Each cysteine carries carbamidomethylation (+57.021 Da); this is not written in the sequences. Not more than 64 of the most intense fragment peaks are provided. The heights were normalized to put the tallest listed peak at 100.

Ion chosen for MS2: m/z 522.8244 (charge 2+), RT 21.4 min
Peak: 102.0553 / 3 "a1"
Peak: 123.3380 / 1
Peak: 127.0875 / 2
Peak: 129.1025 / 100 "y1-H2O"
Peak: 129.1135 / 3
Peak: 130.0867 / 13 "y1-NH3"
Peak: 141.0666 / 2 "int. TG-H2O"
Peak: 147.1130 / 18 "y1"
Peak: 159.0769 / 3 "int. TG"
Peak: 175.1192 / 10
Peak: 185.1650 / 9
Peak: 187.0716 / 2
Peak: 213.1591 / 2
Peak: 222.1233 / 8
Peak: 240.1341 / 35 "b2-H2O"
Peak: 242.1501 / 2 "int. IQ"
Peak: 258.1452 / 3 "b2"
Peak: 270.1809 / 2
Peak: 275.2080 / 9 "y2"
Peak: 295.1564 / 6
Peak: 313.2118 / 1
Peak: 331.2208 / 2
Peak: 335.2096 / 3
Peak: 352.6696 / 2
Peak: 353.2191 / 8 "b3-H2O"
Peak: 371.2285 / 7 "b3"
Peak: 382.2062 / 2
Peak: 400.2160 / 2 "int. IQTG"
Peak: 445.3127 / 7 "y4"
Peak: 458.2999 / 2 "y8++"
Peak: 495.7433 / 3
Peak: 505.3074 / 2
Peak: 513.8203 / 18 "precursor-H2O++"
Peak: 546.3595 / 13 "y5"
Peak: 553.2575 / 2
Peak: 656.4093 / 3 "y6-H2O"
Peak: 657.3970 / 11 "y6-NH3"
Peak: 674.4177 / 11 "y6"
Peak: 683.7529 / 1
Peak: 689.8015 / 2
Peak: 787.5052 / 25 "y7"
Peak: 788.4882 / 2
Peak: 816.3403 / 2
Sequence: EKIQTGLKK
Certainty: 0.99
Modified residues: none
Elemental formula: C46H85N13O14
Monoisotopic mass: 1043.6339 Da
Precursor mass error: +0.3 ppm
Explained intensity: 81%
From protein: Ras GTPase-activating-like protein IQGAP1 (IQGAP1, P46940)
Location: 1457-1465
Organism: Homo sapiens
Neutral mass: 1043.634 Da
Stretches of unproven order: G6-L7

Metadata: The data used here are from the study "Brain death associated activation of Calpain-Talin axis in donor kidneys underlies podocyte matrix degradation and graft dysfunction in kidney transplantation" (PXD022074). Source organism: Homo sapiens. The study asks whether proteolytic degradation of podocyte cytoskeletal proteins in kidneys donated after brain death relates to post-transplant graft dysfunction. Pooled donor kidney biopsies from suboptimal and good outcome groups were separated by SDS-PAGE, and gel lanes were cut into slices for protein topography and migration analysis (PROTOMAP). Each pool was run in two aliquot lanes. Conditions of this sample: run type: fraction series; material: kidney cortex biopsy, pooled; fraction: gel slice 05. Protease: trypsin. Measured on Q Exactive HF.